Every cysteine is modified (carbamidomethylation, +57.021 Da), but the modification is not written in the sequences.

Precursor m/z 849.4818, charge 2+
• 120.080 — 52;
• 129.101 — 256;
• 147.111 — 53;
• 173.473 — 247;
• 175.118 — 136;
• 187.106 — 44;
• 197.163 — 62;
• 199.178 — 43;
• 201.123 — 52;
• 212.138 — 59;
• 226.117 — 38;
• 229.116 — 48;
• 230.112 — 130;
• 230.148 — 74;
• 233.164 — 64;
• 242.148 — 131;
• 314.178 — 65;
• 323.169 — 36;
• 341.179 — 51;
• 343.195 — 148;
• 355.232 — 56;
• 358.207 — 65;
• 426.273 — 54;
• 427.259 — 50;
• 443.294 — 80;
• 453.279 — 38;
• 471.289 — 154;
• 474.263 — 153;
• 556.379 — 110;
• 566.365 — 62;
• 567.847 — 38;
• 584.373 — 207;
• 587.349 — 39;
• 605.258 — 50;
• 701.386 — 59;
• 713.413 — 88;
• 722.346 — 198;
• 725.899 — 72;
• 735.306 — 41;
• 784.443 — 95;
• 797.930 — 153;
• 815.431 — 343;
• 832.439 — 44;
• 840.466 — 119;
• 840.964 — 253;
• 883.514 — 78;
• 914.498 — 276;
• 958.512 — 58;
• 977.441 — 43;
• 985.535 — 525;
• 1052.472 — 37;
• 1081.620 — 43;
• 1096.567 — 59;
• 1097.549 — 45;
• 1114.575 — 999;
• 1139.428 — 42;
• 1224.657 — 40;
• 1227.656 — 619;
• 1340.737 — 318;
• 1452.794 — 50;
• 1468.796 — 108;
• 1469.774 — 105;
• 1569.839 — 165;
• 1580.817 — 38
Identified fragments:
| m/z | ion |
|---|---|
| 175.118 | y1 +R |
| 474.263 | y4 +GLE |
| 587.349 | y5 +I |
| 701.386 | y6 +N |
| 815.431 | y7 +N |
| 914.498 | y8 +V |
| 985.535 | y9 +A |
| 1114.575 | y10 +E |
| 1227.656 | y11 +I |
| 1340.737 | y12 +L |
| 1468.796 | y13 +Q |
| 1569.839 | y14 +T |
| 230.148 | b2 +KT |
| 358.207 | b3 +Q |
| 471.289 | b4 +L |
| 584.373 | b5 +I |
| 713.413 | b6 +E |
| 784.443 | b7 +A |
| 883.514 | b8 +V |
| 1096.567 | y10-H2O |
| 1097.549 | y10-NH3 |
| 725.899 | y13-H2O^2 |
| 212.138 | b2-H2O |
| 341.179 | b3-NH3 |
| 453.279 | b4-H2O |
| 566.365 | b5-H2O |
| 443.294 | a4 |
| 556.379 | a5 |
| 840.466 | precursor-H2O^2 |
| 840.964 | precursor-NH3^2 |
| 230.112 | int. TQ |
| 242.148 | int. QL |
| 343.195 | int. TQL |
| 355.232 | int. QLI |
ID: KTQLIEAVNNIGLER, probability 99%
Modifications: none
Formula: C73H128N22O24
Theoretical neutral mass: 1696.9472 Da
Explained intensity: 73%
Backbone bonds with an ion: 12 of 14
Source protein: Collagen alpha-6(VI) chain (H4Q32_017381, A0ABQ8LZM1)
Protein positions: 1876-1890
Taxon: Labeo rohita
Neutral mass: 1696.949 Da

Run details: The sample was taken from Labeo rohita. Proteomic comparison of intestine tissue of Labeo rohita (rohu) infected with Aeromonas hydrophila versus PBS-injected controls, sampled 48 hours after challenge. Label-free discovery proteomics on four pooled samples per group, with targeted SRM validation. The protease here was trypsin. Fragmentation was carried out by HCD, with Orbitrap Fusion as the instrument.